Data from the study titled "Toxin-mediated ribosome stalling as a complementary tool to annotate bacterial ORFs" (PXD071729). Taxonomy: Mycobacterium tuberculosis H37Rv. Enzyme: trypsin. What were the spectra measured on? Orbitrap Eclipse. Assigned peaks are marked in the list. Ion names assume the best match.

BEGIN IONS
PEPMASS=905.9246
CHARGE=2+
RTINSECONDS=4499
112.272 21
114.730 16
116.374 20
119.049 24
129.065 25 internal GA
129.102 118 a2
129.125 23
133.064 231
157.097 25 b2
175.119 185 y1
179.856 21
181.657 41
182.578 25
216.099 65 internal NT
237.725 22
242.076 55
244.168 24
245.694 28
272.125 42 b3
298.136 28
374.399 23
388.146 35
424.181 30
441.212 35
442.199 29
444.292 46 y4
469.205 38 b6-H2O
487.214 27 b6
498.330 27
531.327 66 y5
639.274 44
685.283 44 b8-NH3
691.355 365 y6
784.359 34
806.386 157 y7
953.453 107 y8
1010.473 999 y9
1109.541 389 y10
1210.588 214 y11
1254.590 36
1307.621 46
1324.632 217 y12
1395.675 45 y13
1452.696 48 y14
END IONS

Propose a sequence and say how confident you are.
GVDSGANTVGFDC(cam)SGLVR - 99%

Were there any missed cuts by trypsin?
None were missed.